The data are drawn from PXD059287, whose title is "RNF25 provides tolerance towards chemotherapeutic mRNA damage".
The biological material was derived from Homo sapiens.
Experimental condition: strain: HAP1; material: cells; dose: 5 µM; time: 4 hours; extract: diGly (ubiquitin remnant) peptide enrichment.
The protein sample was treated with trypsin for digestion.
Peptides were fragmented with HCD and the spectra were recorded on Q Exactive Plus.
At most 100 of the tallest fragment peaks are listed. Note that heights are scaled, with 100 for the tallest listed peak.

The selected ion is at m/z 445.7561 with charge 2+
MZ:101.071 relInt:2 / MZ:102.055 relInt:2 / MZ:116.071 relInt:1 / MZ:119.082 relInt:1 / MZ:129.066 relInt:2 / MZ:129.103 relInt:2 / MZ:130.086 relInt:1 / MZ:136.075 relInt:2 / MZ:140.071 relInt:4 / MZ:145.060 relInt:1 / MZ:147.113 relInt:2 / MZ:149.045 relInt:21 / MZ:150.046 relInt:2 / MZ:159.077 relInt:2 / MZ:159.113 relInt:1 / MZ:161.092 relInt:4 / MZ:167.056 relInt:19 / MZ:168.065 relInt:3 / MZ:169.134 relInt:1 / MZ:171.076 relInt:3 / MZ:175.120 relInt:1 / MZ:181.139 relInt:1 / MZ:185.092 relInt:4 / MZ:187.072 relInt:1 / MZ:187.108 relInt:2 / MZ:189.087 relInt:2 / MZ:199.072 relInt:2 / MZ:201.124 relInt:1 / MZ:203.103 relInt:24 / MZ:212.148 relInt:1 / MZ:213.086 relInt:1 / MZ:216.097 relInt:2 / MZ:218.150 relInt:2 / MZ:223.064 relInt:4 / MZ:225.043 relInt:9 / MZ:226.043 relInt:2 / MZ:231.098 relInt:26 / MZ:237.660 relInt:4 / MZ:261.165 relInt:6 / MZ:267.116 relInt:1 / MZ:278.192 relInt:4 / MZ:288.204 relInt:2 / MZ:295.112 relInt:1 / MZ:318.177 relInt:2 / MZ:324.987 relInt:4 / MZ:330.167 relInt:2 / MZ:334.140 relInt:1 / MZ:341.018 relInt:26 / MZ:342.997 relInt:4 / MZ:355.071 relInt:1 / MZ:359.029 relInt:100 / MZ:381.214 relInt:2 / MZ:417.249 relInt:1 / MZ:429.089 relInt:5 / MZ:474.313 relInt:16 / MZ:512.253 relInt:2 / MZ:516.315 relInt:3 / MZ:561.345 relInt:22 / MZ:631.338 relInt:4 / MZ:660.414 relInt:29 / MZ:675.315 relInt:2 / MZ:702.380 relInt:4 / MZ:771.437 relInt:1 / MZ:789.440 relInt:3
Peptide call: TEVSPVPR(+6.02) [very high]
Elemental formula: C32[13C]6H65N11O13; Monoisotopic mass: 889.4965 Da; Explained intensity: 34%; Bonds covered: 5 of 7; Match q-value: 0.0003; Organism: Homo sapiens; Residues the ladder does not order: T1-E2, P5-V6
Peak labels: 102.06 [Imm-E], 181.14 [y(1)], 203.10 [a(2)], 213.09 [b(2)-H2O], 231.10 [b(2)], 237.66 [y(4)++], 261.17 [y(2)-NH3], 278.19 [y(2)], 330.17 [b(3)], 381.21 [internal-SPVP], 474.31 [y(4)], 561.35 [y(5)], 660.41 [y(6)]